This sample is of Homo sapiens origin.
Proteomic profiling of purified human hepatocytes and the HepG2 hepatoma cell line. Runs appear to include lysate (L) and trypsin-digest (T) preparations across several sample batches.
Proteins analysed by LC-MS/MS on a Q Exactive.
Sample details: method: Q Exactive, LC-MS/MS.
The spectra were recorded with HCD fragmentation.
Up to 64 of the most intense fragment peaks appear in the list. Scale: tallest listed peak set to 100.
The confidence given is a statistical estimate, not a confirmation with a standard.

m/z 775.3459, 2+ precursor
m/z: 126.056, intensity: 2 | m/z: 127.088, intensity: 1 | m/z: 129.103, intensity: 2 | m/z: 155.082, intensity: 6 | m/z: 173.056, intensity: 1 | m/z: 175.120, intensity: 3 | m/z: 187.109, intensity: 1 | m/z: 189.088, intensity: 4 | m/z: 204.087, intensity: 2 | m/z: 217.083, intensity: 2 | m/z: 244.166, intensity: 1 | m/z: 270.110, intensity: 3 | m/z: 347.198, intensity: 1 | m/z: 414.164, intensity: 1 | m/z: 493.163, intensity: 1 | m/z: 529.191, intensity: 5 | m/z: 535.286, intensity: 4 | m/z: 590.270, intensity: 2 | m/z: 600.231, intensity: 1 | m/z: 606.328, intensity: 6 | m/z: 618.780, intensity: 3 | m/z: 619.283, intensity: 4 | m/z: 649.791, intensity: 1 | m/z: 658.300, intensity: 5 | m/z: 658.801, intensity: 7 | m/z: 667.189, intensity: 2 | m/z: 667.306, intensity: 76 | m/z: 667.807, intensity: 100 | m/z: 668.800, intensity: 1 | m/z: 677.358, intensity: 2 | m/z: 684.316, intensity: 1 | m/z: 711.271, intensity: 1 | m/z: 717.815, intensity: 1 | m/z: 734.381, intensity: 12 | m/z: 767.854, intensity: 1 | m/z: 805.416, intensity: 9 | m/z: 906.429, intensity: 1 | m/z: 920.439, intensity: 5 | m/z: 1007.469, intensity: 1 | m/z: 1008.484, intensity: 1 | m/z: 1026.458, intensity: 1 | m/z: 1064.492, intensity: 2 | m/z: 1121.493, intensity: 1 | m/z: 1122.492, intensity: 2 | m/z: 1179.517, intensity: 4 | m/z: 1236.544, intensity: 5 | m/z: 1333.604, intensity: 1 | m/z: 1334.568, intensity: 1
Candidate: SEPGN(deam)GSDAGAASTTAR
Estimated confidence: high, 99%
Theoretical neutral mass: 1548.6652 Da
Explained intensity: 91%
Source protein: Short-chain specific acyl-CoA dehydrogenase, mitochondrial (ACADS, P16219)
Ion assignments:
175.120 → y1
347.198 → y3
535.286 → y5
606.328 → y6
677.358 → y7
734.381 → y8
805.416 → y9
920.439 → y10
1007.469 → y11
1064.492 → y12
1179.517 → y13
590.270 → y13^2+
1236.544 → y14
618.780 → y14^2+
1333.604 → y15
667.306 → y15^2+
217.083 → b2
658.300 → y15-H2O^2+
658.801 → y15-NH3^2+
189.088 → a2
127.088 → internal-PG-CO
155.082 → internal-PG
173.056 → internal-GN(deam)
270.110 → internal-PGN(deam)
414.164 → internal-PGN(deam)GS
529.191 → internal-PGN(deam)GSD
619.283 → y14^2+ M+1
667.807 → y15^2+ M+1